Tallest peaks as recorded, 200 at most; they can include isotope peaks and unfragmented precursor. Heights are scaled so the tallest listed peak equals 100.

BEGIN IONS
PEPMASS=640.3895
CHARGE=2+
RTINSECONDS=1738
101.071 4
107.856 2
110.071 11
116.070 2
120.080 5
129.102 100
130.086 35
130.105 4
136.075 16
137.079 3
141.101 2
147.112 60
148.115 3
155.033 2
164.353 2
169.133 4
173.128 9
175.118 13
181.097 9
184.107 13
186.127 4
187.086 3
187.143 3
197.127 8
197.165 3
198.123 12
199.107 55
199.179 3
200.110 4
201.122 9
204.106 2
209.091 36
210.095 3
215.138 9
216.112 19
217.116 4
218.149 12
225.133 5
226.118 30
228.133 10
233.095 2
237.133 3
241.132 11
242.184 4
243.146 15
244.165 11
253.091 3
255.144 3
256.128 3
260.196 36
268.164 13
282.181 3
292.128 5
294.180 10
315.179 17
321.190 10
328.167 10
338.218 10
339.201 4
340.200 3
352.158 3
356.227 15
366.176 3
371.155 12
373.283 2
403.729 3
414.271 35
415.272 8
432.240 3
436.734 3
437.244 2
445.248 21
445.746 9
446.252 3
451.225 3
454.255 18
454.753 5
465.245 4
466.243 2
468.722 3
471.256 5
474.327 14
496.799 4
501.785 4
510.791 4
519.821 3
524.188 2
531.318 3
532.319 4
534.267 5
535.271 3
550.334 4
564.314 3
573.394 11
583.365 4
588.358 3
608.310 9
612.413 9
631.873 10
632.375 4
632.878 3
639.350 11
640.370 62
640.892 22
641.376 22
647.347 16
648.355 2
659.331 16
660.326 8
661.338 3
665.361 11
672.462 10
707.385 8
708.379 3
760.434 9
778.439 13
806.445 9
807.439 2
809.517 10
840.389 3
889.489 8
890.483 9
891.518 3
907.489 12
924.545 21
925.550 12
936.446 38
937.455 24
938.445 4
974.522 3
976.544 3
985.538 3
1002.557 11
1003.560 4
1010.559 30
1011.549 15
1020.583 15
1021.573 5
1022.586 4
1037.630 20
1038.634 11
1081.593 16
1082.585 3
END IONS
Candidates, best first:
1. NKLDHVVTIIK (confident)
PTMs: none
Elemental formula: C58H102N16O16
Theoretical neutral mass: 1278.7660 Da
Precursor error: -1.2 ppm
Bonds covered: 10 of 10
Protein match: Protein arginine N-methyltransferase 1 (PRMT1, Q99873)
Location: 133-143
Order not fixed by the main ion series: none
Identified fragments:
immonium H: 110.07
y1-H2O: 129.10
y1-NH3: 130.09
y1-H2O isotope: 130.11
y1: 147.11
y1 isotope: 148.12
b2-H2O: 225.13
b2-NH3: 226.12
y2-H2O: 242.18
b2: 243.15
y2: 260.20
b3-H2O: 338.22
b3-NH3: 339.20
internal DHV: 352.16
b3: 356.23
internal LDH: 366.18
y3: 373.28
b7^2: 403.73
b8-H2O^2: 445.25
b8-H2O^2 isotope: 445.75
b8-H2O^2 2nd isotope: 446.25
internal DHVV: 451.23
b8^2: 454.26
b8^2 isotope: 454.75
internal LDHV: 465.25
b4: 471.26
y4: 474.33
b9-H2O^2: 501.79
b9^2: 510.79
y5: 573.39
y10^2: 583.37
b5: 608.31
p-NH3^2: 631.87
p-NH3^2 isotope: 632.38
p-NH3^2 2nd isotope: 632.88
y6: 672.46
b6: 707.39
b7: 806.45
y7: 809.52
b8-H2O: 889.49
b8-NH3: 890.48
b8: 907.49
y8: 924.55
y8 isotope: 925.55
b9-H2O: 1002.56
b9-H2O isotope: 1003.56
b9: 1020.58
y9: 1037.63
y9 isotope: 1038.63

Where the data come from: This sample is of Homo sapiens origin. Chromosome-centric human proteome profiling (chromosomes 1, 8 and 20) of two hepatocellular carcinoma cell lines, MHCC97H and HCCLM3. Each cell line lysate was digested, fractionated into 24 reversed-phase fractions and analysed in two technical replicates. Sample details: run type: fraction series; strain: HCCLM3; material: cells; health: hepatocellular carcinoma; method: Q Exactive, data-dependent LC-MS/MS. MS/MS fragmentation: HCD.